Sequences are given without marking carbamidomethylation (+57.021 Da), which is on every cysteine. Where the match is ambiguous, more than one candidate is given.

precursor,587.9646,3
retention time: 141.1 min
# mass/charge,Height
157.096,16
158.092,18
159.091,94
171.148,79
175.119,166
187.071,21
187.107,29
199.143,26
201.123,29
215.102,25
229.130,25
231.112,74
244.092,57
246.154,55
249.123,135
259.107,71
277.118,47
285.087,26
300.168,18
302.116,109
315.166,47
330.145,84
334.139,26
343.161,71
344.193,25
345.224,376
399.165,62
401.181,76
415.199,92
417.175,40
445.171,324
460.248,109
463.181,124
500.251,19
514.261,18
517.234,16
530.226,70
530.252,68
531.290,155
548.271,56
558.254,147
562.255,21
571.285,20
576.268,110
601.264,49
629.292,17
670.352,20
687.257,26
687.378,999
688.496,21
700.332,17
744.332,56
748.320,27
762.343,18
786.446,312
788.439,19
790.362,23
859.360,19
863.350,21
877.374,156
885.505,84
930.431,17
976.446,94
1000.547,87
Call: EFADIWDVVVGADVAR - almost certain, 99%
Modifications: none; Chemical formula: C80H120N20O25; Calculated mass: 1760.8733 Da; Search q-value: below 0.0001; Protein match: ABC-type antimicrobial peptide transporter, permease component (Bd1112, Q6MNW8); Residues: 139-154; Species: Bdellovibrio bacteriovorus; Observed mass: 1760.872 Da; Residues whose order the peaks leave open: E1-F2, A3-D4, V10-G11
Peak assignments: 175.12: y1 | 246.15: y2 | 345.22: y3 | 460.25: y4 | 531.29: y5 | 687.38: y7 | 344.19: y7^2 | 786.45: y8 | 885.51: y9 | 1000.55: y10 | 277.12: b2 | 463.18: b4 | 576.27: b5 | 762.34: b6 | 877.37: b7 | 976.45: b8 | 158.09: y1-NH3 | 229.13: y2-NH3 | 514.26: y5-NH3 | 571.29: y6-NH3 | 670.35: y7-NH3 | 259.11: b2-H2O | 330.15: b3-H2O | 445.17: b4-H2O | 558.25: b5-H2O | 744.33: b6-H2O | 859.36: b7-H2O | 249.12: a2 | 548.27: a5 | 157.10: internal VG | 171.15: internal VV-CO | 187.07: internal AD | 187.11: internal DV-CO | 199.14: internal VV | 215.10: internal DV | 244.09: internal GAD | 334.14: internal FAD | 343.16: internal VGAD | 401.18: internal WDV | 415.20: internal DIW | 500.25: internal WDVV | 530.23: internal DIWD | 159.09: imm(W)

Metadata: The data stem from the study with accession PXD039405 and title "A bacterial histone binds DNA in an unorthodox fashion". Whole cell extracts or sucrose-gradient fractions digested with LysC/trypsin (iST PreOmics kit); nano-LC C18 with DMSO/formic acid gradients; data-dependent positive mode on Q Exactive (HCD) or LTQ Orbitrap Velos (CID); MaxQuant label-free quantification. Sample details: organism: Bdellovibrio bacteriovorus; material: cells; extract: whole cell extract; method: Q Exactive, HCD, 120 min gradient. Proteins were subjected to digestion with trypsin. Fragmented by HCD.